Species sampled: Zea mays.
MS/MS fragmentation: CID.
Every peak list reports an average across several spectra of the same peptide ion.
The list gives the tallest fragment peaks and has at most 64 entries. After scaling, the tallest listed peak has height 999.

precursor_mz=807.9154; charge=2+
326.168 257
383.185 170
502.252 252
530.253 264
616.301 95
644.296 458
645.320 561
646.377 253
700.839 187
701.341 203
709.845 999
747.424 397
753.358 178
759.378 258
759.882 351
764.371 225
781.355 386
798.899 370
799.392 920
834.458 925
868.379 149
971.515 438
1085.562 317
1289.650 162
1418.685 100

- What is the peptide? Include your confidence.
  PVEGFNHSTSSLLAR
Posterior probability: 99%

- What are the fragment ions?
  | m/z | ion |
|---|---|
| 646.377 | y6 |
| 747.424 | y7 +T |
| 834.458 | y8 +S |
| 971.515 | y9 +H |
| 1085.562 | y10 +N |
| 1289.650 | y12 +GF |
| 645.320 | y12^2+ |
| 1418.685 | y13 +E |
| 709.845 | y13^2+ |
| 759.378 | y14^2+ +V |
| 326.168 | b3 +PVE |
| 383.185 | b4 +G |
| 530.253 | b5 +F |
| 644.296 | b6 +N |
| 781.355 | b7 +H |
| 868.379 | b8 +S |
| 700.839 | y13-H2O^2+ |
| 701.341 | y13-NH3^2+ |
| 502.252 | a5 |
| 616.301 | a6 |
| 753.358 | a7 |
| 798.899 | parent-H2O^2+ |
| 799.392 | parent-NH3^2+ |
| 759.882 | y14^2+ isotope |

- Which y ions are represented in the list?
  y6, y7, y8, y9, y10, y12, y13 and y14.

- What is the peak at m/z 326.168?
  m/z 326.168 is due to b3, that is, the first 3 residues (PVE), charge 1+.

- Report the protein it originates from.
  Glucose-6-phosphate isomerase, cytosolic (PHI1, P49105), residues 535 to 549.

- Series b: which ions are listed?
  b3, b4, b5, b6, b7 and b8.